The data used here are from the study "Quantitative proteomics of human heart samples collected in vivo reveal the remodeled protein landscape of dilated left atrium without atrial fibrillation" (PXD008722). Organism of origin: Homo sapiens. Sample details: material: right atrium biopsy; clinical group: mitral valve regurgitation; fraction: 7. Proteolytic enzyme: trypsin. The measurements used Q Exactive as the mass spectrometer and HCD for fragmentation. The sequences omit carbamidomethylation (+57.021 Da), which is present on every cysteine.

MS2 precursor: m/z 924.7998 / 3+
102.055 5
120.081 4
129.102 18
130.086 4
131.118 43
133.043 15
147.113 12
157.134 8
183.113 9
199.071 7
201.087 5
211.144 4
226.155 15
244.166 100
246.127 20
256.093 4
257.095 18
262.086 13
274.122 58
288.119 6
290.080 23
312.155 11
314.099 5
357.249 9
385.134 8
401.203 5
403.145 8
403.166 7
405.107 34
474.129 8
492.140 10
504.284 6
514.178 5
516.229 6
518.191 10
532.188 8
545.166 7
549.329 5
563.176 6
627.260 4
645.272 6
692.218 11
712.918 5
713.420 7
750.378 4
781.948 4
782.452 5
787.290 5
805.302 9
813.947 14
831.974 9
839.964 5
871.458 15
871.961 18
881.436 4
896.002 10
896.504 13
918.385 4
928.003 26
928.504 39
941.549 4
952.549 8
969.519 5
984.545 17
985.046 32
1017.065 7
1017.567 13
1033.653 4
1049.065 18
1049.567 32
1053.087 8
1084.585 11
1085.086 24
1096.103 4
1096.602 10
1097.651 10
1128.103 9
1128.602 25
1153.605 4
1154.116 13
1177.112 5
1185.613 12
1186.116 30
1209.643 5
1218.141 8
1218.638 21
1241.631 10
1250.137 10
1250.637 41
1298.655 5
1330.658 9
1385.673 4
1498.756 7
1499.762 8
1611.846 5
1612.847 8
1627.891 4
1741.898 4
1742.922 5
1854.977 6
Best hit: ICEDSAEILDSDVLDRPLNIM[Oxidation]IPK (confidence 0.99)
Mods: oxidation on M21; Molecular formula: C118H198N30O42S2; Calculated monoisotopic mass: 2771.3721 Da; Intensity explained: 66%; Bonds covered: 16 of 23; Protein's organism: Homo sapiens; Observed mass: 2771.378 Da; Stretches of unproven order: I1-C2, S11-D12, V13-D15, P17-I20
Peaks accounted for: y1 147.113; y2 244.166; y3 357.249; y4 504.284; y8 941.549; y9 1097.651; y9^2 549.329; y12^2 712.918; y14^2 813.947; y15^2 871.458; y16^2 928.003; y17^2 984.545; y18^2 1049.065; y19^2 1084.585; y20^2 1128.103; y21^2 1185.613; y22^2 1250.137; b2 274.122; b3 403.166; b4 518.191; b7 805.302; b8 918.385; y1-H2O 129.102; y1-NH3 130.086; y2-H2O 226.155; y9-CH4SO 1033.653; y14-CH4SO^2 781.948; y16-CH4SO^2 896.002; y17-CH4SO^2 952.549; y18-CH4SO^2 1017.065; y20-CH4SO^2 1096.103; y22-CH4SO^2 1218.141; y22-NH3^2 1241.631; b7-H2O 787.290; a2 246.127; internal SAE 288.119; internal SAEI 401.203; internal EDSA 403.145; internal CED 405.107; internal CEDS 492.140; imm E 102.055; imm C(cam) 133.043; y12^2 M+1 713.420; y14-CH4SO^2 M+1 782.452; y15^2 M+1 871.961; y16-CH4SO^2 M+1 896.504; y16^2 M+1 928.504; y17^2 M+1 985.046; y18-CH4SO^2 M+1 1017.567; y18^2 M+1 1049.567; y19^2 M+1 1085.086; y20-CH4SO^2 M+1 1096.602; y21^2 M+1 1186.116; y22-CH4SO^2 M+1 1218.638